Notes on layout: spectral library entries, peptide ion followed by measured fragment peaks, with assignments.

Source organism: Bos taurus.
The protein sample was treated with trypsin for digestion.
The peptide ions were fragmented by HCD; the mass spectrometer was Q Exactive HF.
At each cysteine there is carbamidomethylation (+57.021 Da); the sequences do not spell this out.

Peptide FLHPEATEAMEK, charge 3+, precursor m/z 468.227
110.071, int 69 = H immonium
120.081, int 100 = F immonium
129.102, int 73 = y1-H2O
130.085, int 20 = y1-NH3
136.076, int 40
147.113, int 66 = y1
155.081, int 12
157.133, int 18
159.076, int 17
159.091, int 22
166.061, int 13
173.091, int 12
173.128, int 65
175.089, int 13
175.119, int 55
177.102, int 13
183.150, int 13
187.109, int 13
199.181, int 12
201.123, int 24
216.099, int 14
221.105, int 17
226.121, int 14
227.104, int 14
227.488, int 13
233.165, int 21 = a2
234.123, int 43
235.121, int 19
240.137, int 14
249.098, int 52
250.120, int 16
251.149, int 22
258.144, int 36 = y2-H2O
276.154, int 37 = y2
348.163, int 17
398.219, int 37 = b3
407.195, int 16 = y3
435.200, int 17 = internal HPEA
452.889, int 14
478.230, int 20 = y4
514.272, int 13
515.267, int 15
530.269, int 18
544.325, int 44
548.303, int 16
560.315, int 13
589.353, int 16
597.333, int 31
607.284, int 17 = y5
639.333, int 19
643.348, int 12
650.334, int 14
653.385, int 15
655.351, int 13
665.373, int 30
673.361, int 46
688.426, int 22
695.349, int 14 = b6
709.362, int 15
752.345, int 12
767.390, int 23
780.372, int 15
830.417, int 13
1005.461, int 13 = y9
Certainty: 0.99

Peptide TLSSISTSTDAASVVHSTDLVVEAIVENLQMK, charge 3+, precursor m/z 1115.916
141.055, int 11
155.070, int 45
159.065, int 6
173.080, int 6
173.128, int 5 = internal LS-CO
187.144, int 100 = a2
201.123, int 8 = internal LS
215.139, int 61 = b2
227.491, int 5
270.145, int 15 = internal LSS-H2O
278.153, int 11 = y2
284.160, int 13 = b3-H2O
288.156, int 5 = internal LSS
302.172, int 17 = b3
353.182, int 25
357.176, int 5 = internal ENL
371.192, int 45 = b4-H2O
388.202, int 5 = y3-H2O
389.201, int 18 = b4
406.212, int 12 = y3
440.210, int 7
456.276, int 7
466.265, int 15
474.292, int 11 = a5
484.275, int 18 = b5-H2O
502.289, int 6 = b5
519.296, int 10 = y4
633.339, int 19 = y5
752.396, int 7
762.379, int 27 = y6
861.449, int 33 = y7
868.414, int 5
963.499, int 8 = y17^2+
974.530, int 19 = y8
1045.568, int 20 = y9
1056.492, int 7
1106.582, int 5
1174.610, int 26 = y10
1234.635, int 6 = y23^2+
1273.680, int 31 = y11
1285.217, int 7
1285.653, int 13
1328.682, int 13 = y25^2+
1359.588, int 6
1372.743, int 13 = y12
1379.206, int 15 = y26^2+
1405.213, int 6 = b28-H2O^2+
1413.709, int 7 = y27-H2O^2+
1422.724, int 45 = y27^2+
1472.676, int 6
1479.256, int 6 = y28^2+
1479.762, int 11 = y28^2+ isotope
1485.818, int 10 = y13
1522.773, int 6 = y29^2+
1566.286, int 11 = y30^2+
1566.793, int 24 = y30^2+ isotope
1571.758, int 9
1670.833, int 6
1701.928, int 6 = y15
1702.922, int 7 = y15 isotope
1788.953, int 16 = y16
1789.931, int 14
1926.002, int 15 = y17
2025.057, int 9 = y18
Certainty: 0.90

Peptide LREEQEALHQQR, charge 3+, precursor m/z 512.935
110.071, int 90 = H immonium
127.085, int 20 = b2-NH3^2+
129.102, int 72
130.085, int 28
147.113, int 46
155.080, int 19
156.075, int 23
159.075, int 20
171.112, int 15
171.149, int 57
175.119, int 100 = y1
181.096, int 20
183.147, int 14
209.140, int 23
212.103, int 17
215.140, int 16
223.155, int 17
226.119, int 15
237.135, int 16
244.094, int 17
244.165, int 28
284.650, int 23 = y4^2+
349.200, int 29
357.174, int 16
431.236, int 31 = y3
454.234, int 18
463.735, int 18
468.241, int 42
476.767, int 31
485.276, int 51
494.229, int 18
498.210, int 18
504.256, int 19
507.262, int 16 = precursor-NH3^3+
507.593, int 17 = precursor-NH3^3+ isotope
556.340, int 18
567.312, int 32
568.294, int 49 = y4
580.236, int 16
584.340, int 96
594.232, int 20
600.341, int 19
620.604, int 18
642.306, int 14
656.328, int 21 = b5
657.325, int 26
670.325, int 27
681.370, int 20 = y5
697.399, int 32
703.316, int 16
703.819, int 54
709.356, int 19
745.364, int 22
754.423, int 50
755.417, int 19
785.389, int 34 = b6
789.338, int 17
827.386, int 73
855.468, int 43
856.421, int 31 = b7
870.404, int 16
926.439, int 20
952.517, int 29
969.490, int 15 = b8
Certainty: 0.99

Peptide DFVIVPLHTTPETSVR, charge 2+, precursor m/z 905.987
110.071, int 11 = H immonium
129.102, int 6
136.075, int 4
137.509, int 3
137.522, int 4
147.113, int 4
173.129, int 5
175.119, int 15 = y1
183.149, int 4 = internal PL-CO
185.166, int 5
197.130, int 4 = internal VP
201.125, int 3
211.146, int 3 = internal PL
213.163, int 5
216.100, int 4
227.104, int 3 = internal PE
227.490, int 6
235.107, int 10 = a2
244.166, int 3
263.103, int 27 = b2
263.135, int 3
272.173, int 3
298.140, int 4
316.150, int 3
317.149, int 4
329.180, int 4
348.203, int 4 = internal PLH
362.171, int 57 = b3
362.226, int 4
382.176, int 3
425.241, int 4
447.263, int 3 = a4
462.266, int 4 = y4
464.290, int 5
475.254, int 24 = b4
505.260, int 4 = y9-H2O^2+
514.262, int 11 = y9^2+
610.323, int 9 = y11-H2O^2+
619.329, int 20 = y11^2+
668.870, int 7 = y12^2+
688.362, int 10 = y6
736.385, int 4
789.417, int 5 = y7
887.496, int 3
888.523, int 9
889.512, int 3
890.451, int 14 = y8
897.461, int 3
985.550, int 3
1020.636, int 5
1027.517, int 12 = y9
1140.617, int 6
1193.653, int 6
1195.570, int 3
1219.655, int 3
1220.658, int 5 = b11
1237.651, int 100 = y11
1252.704, int 6
1336.723, int 16 = y12
1337.745, int 7
1363.709, int 3
1401.704, int 3
1449.841, int 6
1450.811, int 3
Certainty: 0.99